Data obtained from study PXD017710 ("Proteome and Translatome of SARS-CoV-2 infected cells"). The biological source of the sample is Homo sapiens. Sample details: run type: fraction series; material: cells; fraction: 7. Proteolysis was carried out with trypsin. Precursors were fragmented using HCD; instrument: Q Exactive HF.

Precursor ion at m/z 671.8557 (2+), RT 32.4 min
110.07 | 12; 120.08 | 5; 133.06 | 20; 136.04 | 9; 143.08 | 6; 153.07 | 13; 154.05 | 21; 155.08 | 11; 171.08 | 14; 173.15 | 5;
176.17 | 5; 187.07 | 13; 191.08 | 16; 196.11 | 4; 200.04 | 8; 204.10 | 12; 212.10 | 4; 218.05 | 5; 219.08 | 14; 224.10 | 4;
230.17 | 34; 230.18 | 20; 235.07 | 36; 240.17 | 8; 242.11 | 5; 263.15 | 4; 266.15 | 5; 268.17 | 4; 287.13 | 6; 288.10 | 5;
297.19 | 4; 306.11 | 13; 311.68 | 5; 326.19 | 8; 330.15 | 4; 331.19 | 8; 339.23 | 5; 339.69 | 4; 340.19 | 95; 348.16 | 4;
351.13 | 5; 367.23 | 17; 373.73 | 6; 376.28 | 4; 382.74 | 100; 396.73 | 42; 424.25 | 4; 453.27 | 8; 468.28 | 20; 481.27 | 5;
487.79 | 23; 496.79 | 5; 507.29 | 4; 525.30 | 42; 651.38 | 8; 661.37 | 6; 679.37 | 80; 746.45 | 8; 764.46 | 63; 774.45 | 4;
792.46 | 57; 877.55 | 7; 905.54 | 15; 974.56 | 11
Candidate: [TMT6plex]-HTGPGILSM[Oxidation]AN, probability 0.55; [TMT6plex]-HTGPGLLSM[Oxidation]AN, probability 0.40
These differ only by I and L, which have the same mass.
Precursor neutral mass: 1341.697 Da
Peak identities (first sequence):
133.06 y1
204.10 y2
351.13 y3
367.23 b1
468.28 b2
525.30 b3
679.37 b5
340.19 b5^2
792.46 b6
396.73 b6^2
905.54 b7
453.27 b7^2
496.79 b8^2
187.07 y2-17
287.13 y3-64
507.29 b3-18
661.37 b5-18
331.19 b5-18^2
774.45 b6-18
974.56 b8-18
487.79 b8-18^2
339.23 a1
651.38 a5
764.46 a6
877.55 a7
155.08 int GP
191.08 int M[Oxidation]A-28
212.10 int GPG
219.08 int M[Oxidation]A
235.07 int SM[Oxidation]
268.17 int PGI
288.10 int SM[Oxidation]A-18
306.11 int SM[Oxidation]A
330.15 int LSM[Oxidation]-18
348.16 int LSM[Oxidation]
110.07 imm(H)
230.17 cleaved tag